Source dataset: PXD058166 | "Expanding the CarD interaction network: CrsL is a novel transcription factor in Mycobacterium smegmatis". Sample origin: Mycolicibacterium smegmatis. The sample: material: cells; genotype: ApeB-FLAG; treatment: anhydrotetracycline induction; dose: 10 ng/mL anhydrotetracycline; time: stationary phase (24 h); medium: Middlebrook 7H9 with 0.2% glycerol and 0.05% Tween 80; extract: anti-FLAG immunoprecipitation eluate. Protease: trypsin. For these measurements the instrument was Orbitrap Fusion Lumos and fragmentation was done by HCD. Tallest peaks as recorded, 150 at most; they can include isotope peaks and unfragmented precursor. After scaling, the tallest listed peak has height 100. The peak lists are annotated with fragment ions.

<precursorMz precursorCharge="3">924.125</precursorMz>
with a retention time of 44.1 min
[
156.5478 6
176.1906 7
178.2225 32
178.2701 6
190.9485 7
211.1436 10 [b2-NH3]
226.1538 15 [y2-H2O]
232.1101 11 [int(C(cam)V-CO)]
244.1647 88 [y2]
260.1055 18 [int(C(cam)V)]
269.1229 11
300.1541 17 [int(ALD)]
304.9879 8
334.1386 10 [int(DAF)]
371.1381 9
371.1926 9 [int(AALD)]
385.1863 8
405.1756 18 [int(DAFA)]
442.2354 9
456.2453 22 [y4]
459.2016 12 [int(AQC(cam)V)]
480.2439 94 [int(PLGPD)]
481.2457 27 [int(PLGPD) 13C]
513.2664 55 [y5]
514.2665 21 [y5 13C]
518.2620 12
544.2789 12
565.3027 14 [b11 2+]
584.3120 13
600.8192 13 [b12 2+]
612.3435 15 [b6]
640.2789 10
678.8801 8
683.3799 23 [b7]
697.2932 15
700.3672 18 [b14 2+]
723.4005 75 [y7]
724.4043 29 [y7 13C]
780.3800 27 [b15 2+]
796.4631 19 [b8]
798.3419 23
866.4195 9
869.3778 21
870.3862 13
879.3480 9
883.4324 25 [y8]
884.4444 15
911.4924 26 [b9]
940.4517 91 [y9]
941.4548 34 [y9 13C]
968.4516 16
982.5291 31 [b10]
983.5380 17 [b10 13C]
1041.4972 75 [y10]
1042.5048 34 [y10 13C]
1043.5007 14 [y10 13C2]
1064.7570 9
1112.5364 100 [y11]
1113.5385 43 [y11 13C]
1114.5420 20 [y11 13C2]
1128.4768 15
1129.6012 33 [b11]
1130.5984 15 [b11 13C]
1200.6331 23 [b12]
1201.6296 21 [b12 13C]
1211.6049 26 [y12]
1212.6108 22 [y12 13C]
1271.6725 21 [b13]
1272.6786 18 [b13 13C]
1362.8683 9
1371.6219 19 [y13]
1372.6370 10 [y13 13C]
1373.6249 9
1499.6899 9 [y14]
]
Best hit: VKGQQAALDAFAAQC(cam)VATGC(cam)PLGPDPK (confidence 0.99)
Modifications: carbamidomethylation on C15 and carbamidomethylation on C20 | Chemical formula: C119H192N34O38S2 | Calculated monoisotopic mass: 2769.3578 Da | Matched intensity: 81% | Cleavages seen: 18 of 26 | Stretches of unproven order: V1-A6, P21-L22, P24-D25, P26-K27